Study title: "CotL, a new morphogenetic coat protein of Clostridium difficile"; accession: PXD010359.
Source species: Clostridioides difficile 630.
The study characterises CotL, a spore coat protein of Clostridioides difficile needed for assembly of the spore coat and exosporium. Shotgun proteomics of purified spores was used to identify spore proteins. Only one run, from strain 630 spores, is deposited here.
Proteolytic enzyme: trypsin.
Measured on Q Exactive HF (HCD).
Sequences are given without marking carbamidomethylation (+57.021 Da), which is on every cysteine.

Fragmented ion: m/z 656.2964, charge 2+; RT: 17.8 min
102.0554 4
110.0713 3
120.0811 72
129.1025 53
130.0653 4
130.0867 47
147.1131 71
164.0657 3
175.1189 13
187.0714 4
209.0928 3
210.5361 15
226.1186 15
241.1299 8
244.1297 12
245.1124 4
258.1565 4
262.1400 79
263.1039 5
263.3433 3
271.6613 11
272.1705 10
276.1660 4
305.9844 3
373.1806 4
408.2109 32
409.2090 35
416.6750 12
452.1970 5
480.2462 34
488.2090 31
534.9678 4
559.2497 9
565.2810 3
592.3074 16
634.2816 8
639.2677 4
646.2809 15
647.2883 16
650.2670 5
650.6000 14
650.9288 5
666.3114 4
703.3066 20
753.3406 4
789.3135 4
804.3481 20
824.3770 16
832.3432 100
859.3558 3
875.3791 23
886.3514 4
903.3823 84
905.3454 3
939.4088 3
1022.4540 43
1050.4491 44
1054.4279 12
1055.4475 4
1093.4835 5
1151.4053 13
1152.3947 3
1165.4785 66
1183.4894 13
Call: TRDDASGEAFDK (near certain, 99%)
Mods: none | Precursor mass error: +3.3 ppm | Intensity explained: 79% | Backbone bonds with an ion: 10 of 11 | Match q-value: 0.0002 | Protein: tRNA N6-adenosine threonylcarbamoyltransferase (tsaD, Q18CP0) | Residues: 160-171 | Residues whose order the peaks leave open: T1-R2
Fragment matches: 832.3432 (b8), 903.3823 (b9), 262.1400 (y2), 120.0811 (Imm-F), 147.1131 (y1), 1165.4785 (b11), 129.1025 (y1-H2O), 130.0867 (y1-NH3), 1050.4491 (b10), 1022.4540 (a10), 409.2090 (y3), 480.2462 (y4), 488.2090 (b4), 804.3481 (a8), 703.3066 (b7), 824.3770 (y8), 647.2883 (precursor-H2O^2+), 646.2809 (b6), 244.1297 (y2-H2O), 416.6750 (b8^2+), 1054.4279 (y10), 559.2497 (b5), 241.1299 (b2-NH3), 452.1970 (b9^2+), 263.1039 (FD internal), 373.1806 (b3), 187.0714 (DA internal), 245.1124 (y2-NH3), 102.0554 (Imm-E), 258.1565 (b2), 753.3406 (y7), 666.3114 (y6), 886.3514 (b9-NH3), 939.4088 (y9)